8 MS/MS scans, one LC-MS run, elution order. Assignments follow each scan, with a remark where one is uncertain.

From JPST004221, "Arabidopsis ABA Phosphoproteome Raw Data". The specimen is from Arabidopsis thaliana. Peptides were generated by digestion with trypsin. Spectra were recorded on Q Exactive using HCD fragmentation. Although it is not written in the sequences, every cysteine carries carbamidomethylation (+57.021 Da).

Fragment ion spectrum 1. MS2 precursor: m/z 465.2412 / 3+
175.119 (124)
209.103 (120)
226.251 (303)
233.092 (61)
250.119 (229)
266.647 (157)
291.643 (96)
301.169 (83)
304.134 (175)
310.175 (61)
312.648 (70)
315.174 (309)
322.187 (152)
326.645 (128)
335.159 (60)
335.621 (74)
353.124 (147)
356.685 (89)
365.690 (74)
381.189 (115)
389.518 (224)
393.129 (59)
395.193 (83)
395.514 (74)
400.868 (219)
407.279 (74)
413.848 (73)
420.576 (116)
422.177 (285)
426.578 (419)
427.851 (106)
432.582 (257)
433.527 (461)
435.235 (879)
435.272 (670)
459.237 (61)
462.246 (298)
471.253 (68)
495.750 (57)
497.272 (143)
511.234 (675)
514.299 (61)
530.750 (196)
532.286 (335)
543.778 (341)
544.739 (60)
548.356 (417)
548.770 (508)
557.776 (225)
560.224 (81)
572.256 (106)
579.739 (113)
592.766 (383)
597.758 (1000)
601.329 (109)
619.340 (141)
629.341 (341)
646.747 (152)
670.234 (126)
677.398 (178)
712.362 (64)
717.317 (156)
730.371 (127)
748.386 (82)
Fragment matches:
mz,ion
209.10,b2+
310.18,y6-H3PO4++
322.19,b3+
407.28,a4+
432.58,prec-H3PO4+++
435.27,b4+
459.24,prec-H2O+++
548.36,b5+
619.34,y6-H3PO4+
677.40,b6+
717.32,y6+
748.39,y7-H3PO4+
Suggested sequence: HALLLES(ph)SSTKK (about even); HALLLESSS(ph)TKK (less likely); HALLLESS(ph)STKK (less likely); HALLLESSST(ph)KK (less likely)

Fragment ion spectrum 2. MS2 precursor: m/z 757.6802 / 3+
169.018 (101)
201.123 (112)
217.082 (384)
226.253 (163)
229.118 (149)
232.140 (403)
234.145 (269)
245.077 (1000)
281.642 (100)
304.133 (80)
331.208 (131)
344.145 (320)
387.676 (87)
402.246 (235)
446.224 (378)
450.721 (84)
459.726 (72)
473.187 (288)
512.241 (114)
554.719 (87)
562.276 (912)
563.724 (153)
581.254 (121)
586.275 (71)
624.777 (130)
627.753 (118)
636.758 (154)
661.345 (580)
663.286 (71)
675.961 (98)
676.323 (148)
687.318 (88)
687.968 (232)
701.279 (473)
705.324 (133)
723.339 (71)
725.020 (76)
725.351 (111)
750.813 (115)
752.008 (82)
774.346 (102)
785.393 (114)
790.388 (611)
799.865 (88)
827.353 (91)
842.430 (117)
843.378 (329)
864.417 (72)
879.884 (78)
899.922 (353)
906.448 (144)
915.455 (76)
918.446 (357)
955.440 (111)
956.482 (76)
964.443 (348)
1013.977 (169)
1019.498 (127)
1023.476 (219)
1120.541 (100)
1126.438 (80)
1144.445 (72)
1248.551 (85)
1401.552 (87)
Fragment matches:
mz,ion
201.12,int IS
217.08,a2+
229.12,int EV
234.15,y2+
245.08,b2+
344.15,b3+
446.22,y4+
473.19,b4+
512.24,y9++
586.28,b5+
624.78,b11++
676.32,y18+++
725.02,prec-H3PO4+++
725.35,prec-H3PO4+++ M+1
752.01,prec-NH3+++
799.87,y14++
827.35,y7+
843.38,y15++
864.42,b16-H3PO4++
899.92,y16++
915.46,y17-H3PO4++
955.44,y17-H2O++
964.44,y17++
1013.98,y18++
1023.48,y9+
1248.55,b11+
Suggested sequence: DEVEISATHHEPVIST(ph)PDSK (about even); DEVEISATHHEPVIS(ph)TPDSK (about even)

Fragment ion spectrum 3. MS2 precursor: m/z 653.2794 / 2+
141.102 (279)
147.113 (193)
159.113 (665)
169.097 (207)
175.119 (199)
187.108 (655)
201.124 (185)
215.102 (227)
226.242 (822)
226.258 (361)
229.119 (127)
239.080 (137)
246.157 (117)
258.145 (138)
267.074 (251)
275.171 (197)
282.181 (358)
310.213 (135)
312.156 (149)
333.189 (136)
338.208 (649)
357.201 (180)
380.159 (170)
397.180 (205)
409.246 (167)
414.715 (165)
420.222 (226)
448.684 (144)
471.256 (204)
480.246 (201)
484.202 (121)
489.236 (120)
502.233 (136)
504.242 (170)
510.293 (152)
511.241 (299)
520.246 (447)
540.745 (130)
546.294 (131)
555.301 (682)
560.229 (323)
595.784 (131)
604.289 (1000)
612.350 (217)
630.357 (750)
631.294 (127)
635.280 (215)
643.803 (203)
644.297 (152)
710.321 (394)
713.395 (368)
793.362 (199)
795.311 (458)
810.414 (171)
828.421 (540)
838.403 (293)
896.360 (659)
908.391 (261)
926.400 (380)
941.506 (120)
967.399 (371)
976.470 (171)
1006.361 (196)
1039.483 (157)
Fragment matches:
mz,ion
169.10,b2-H3PO4+
175.12,y1+
201.12,int LS
229.12,int LD
239.08,a2+
246.16,y2+
267.07,b2+
282.18,b3-H3PO4+
333.19,y3+
357.20,y7-H3PO4++
380.16,b3+
397.18,y7-H2O++
414.72,y8-H3PO4++
420.22,y4+
471.26,y9-H3PO4++
511.24,y9-H2O++
520.25,y9++
604.29,prec-H3PO4++
612.35,y6-H2O+
630.36,y6+
713.40,y7-H3PO4+
793.36,y7-H2O+
828.42,y8-H3PO4+
908.39,y8-H2O+
926.40,y8+
941.51,y9-H3PO4+
1039.48,y9+
Suggested sequence: S(ph)VLDT(ph)PLSSAR (highly likely); S(ph)VLDTPLS(ph)SAR (less likely)
Mass error: +2.1 ppm | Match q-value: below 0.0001 | Source protein: Alkaline/neutral invertase CINV1 (CINV1, Q9LQF2) | Protein's organism: Arabidopsis thaliana

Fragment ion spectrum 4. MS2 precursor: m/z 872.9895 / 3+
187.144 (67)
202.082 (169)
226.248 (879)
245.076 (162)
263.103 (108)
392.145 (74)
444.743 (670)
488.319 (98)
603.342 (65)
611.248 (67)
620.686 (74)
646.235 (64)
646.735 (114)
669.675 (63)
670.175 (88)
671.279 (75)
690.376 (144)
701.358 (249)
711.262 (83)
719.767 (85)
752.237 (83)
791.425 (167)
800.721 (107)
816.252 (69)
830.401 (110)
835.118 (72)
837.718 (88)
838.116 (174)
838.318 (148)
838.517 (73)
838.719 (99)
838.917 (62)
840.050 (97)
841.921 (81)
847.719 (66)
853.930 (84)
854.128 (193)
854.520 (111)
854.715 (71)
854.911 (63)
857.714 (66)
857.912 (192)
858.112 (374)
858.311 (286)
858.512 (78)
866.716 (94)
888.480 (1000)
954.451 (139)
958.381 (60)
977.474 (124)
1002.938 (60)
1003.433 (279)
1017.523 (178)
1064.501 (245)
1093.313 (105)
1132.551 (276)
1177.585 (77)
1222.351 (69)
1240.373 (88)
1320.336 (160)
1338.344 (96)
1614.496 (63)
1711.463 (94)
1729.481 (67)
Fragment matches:
mz,ion
392.15,int DEF
444.74,y8++
488.32,y4+
603.34,y5+
620.69,b10-H3PO4++
669.68,b10++
670.18,b10++ M+1
690.38,y6+
791.43,y7+
800.72,b12++
816.25,b13-H3PO4++
888.48,y8+
1017.52,y9+
1132.55,y10+
1240.37,b10-H3PO4+
1320.34,b10-H2O+
1338.34,b10+
1711.46,b13-H2O+
1729.48,b13+
Suggested sequence: EES(ph)RDS(ph)DDDEFDEPTSDTLVR (highly likely)
Mass error: +1.6 ppm | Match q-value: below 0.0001

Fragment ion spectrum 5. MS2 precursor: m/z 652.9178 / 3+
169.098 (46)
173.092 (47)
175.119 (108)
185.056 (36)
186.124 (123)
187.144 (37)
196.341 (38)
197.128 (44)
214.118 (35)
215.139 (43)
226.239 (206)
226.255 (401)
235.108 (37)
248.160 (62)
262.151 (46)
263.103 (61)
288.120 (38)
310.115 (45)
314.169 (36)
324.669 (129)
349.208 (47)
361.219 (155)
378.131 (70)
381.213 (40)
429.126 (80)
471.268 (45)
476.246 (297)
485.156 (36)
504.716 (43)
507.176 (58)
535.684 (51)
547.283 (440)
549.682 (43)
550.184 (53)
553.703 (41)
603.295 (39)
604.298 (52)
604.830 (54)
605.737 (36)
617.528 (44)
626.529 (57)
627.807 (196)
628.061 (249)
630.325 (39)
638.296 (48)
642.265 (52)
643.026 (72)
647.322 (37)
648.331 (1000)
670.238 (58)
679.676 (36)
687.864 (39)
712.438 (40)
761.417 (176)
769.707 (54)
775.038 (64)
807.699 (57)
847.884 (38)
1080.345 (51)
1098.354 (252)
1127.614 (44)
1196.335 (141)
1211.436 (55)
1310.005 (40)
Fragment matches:
mz,ion
173.09,int TA
175.12,y1+
187.14,int IT-CO
197.13,int IT-H2O
215.14,int IT
235.11,a2+
262.15,y2+
263.10,b2+
288.12,int TAD
324.67,y6++
361.22,y3+
378.13,b3+
381.21,y7++
476.25,y4+
507.18,b4+
547.28,y5+
630.33,y6-H2O+
648.33,y6+
670.24,b5+
761.42,y7+
1098.35,b9-H3PO4+
1196.34,b9+
1211.44,b10-H3PO4+
Suggested sequence: FDDEYDS(ph)DEITADVSR (almost certain)
Mass error: +0.3 ppm | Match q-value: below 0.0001

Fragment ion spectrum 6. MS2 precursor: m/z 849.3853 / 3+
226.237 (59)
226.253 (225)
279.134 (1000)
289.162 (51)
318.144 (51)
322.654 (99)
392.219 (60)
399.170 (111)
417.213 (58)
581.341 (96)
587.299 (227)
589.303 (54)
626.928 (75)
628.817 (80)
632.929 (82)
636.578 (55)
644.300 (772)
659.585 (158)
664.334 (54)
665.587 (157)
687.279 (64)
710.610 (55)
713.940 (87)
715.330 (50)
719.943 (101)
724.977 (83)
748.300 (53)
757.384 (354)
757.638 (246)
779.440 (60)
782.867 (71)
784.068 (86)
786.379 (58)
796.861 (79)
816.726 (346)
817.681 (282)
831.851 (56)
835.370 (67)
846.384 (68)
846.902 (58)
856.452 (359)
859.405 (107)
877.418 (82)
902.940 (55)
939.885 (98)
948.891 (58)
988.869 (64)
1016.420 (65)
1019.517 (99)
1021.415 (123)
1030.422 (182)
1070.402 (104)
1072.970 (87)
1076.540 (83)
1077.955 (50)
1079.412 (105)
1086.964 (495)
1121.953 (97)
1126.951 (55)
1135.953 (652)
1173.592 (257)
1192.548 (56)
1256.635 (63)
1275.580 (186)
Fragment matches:
mz,ion
289.16,y2+
318.14,int PGY
322.65,y5++
417.21,int PGYV
581.34,b5-H3PO4+
587.30,y10++
628.82,y11-H3PO4++
644.30,y5+
664.33,y12-H3PO4++
687.28,b11++
715.33,b13-H3PO4++
757.38,y6+
779.44,b7-H3PO4+
786.38,y14-H3PO4++
796.86,b14-H3PO4++
816.73,prec-H3PO4+++
835.37,y14++
856.45,y7+
859.41,b7-H2O+
877.42,b7+
902.94,b16-H3PO4++
1016.42,y17-NH3++
1019.52,y8+
1076.54,y9+
1173.59,y10+
1192.55,b10+
1256.64,y11-H3PO4+
1275.58,b11-H3PO4+
Suggested sequence: KLQQT(ph)PTPM(ox)AT(ph)PGYVIPEENR (highly likely); KLQQTPT(ph)PM(ox)AT(ph)PGYVIPEENR (less likely)
Mass error: +0.6 ppm | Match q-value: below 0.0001

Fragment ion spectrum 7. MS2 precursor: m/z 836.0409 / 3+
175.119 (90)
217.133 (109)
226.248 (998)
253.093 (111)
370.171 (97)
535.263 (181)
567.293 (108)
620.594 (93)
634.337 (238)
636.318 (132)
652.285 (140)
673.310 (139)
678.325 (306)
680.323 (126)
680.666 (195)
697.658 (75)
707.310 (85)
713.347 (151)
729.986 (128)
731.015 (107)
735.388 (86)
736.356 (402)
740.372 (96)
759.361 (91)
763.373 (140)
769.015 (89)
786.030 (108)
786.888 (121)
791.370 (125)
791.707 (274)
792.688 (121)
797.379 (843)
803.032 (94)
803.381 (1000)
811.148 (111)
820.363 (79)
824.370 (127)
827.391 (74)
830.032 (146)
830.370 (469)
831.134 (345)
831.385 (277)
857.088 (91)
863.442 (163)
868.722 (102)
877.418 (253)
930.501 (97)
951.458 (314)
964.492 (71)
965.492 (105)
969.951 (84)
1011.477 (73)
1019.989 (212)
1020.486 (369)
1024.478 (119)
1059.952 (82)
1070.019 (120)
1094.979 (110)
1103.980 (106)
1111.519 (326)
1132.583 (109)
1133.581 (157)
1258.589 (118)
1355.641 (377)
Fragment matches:
mz,ion
175.12,y1+
370.17,b4-H3PO4+
535.26,y4+
634.34,y5+
678.33,y11++
713.35,y18+++
763.37,y6+
803.38,prec-H3PO4+++
830.03,prec-H2O+++
830.37,prec-NH3+++
877.42,y7+
951.46,y16++
1011.48,y17-NH3++
1019.99,y17++
1020.49,y17++ M+1
1024.48,y8+
1111.52,y9+
1258.59,y10+
1355.64,y11+
Suggested sequence: NS(ph)SVHTETSKPFSFNEVSCIR (more likely than not); NSS(ph)VHTETSKPFSFNEVSCIR (less likely)

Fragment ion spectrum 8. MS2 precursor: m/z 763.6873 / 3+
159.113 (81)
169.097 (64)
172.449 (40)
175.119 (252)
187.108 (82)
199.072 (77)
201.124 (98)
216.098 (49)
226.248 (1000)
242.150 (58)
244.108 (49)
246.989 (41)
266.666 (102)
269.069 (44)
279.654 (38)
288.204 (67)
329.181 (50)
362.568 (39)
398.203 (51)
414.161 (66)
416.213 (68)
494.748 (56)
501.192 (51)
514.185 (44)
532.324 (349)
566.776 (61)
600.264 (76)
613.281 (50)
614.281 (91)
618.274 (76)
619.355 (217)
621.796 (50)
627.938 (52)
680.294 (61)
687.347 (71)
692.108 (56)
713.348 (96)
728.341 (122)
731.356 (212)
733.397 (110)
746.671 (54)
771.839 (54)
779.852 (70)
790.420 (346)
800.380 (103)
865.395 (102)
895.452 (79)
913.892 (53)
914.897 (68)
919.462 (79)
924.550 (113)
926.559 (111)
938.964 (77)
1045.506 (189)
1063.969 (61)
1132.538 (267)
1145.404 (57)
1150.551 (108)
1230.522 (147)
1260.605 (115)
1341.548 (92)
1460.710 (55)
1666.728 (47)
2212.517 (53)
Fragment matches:
mz,ion
159.11,a2+
169.10,b2-H2O+
175.12,y1+
187.11,b2+
201.12,int LS
216.10,int QS
242.15,int LQ
266.67,y4++
288.20,y2+
329.18,int SLQ
416.21,int SLQS
494.75,y9-H3PO4++
532.32,y4+
566.78,y11-H3PO4++
600.26,b7-H2O+
618.27,b7+
619.36,y5+
687.35,y13-H3PO4++
713.35,b8-H2O+
731.36,b8+
733.40,y6+
779.85,y14++
790.42,y7+
800.38,b9-H2O+
919.46,y8+
1045.51,y10-H3PO4+
1132.54,y11-H3PO4+
1230.52,y11+
1260.61,y12-H3PO4+
1341.55,y12-NH3+
1460.71,y14-H3PO4+
Suggested sequence: VSESSGALSLQSGS(ph)EGNSPFIR (almost certain)
Mass error: +3.4 ppm